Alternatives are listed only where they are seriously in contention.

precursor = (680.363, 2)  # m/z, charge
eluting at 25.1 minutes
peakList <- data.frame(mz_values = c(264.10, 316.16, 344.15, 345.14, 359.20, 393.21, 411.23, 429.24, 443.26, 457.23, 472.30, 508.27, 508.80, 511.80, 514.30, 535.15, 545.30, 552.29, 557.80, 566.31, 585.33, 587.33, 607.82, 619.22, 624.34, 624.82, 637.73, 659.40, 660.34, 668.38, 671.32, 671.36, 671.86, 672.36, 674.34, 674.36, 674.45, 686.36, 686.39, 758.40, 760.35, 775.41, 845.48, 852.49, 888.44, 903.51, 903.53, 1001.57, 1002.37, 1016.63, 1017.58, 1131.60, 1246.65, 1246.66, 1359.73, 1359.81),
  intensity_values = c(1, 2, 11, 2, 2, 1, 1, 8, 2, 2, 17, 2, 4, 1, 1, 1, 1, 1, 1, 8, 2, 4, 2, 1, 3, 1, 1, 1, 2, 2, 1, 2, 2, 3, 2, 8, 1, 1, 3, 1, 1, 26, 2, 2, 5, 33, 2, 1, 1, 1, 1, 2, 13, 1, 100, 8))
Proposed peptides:
#1 IDDIKTSDLSPR | 99%
Mods: none; Chemical formula: C57H98N16O22; Theoretical neutral mass: 1358.7042 Da; Bonds covered: 9 of 11; Residues the ladder does not order: S10-R12
Labelled peaks: 359.20 (y3), 472.30 (y4), 587.33 (y5), 674.36 (y6), 775.41 (y7), 903.51 (y8), 508.80 (y9++), 1131.60 (y10), 566.31 (y10++), 1246.65 (y11), 344.15 (b3), 457.23 (b4), 585.33 (b5), 686.36 (b6), 888.44 (b8), 443.26 (y8-H2O++), 557.80 (y10-NH3++), 668.38 (b6-H2O), 316.16 (a3), 671.36 (parent-H2O++), 671.86 (parent-NH3++), 1359.73 (parent)

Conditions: This one is from Arabidopsis thaliana. Recorded for this sample: material: seedlings; time: 10 days; extract: anti-GFP immunoprecipitation. Proteolytic enzyme: trypsin. Instrument used: timsTOF Pro. Fragmentation used: CID.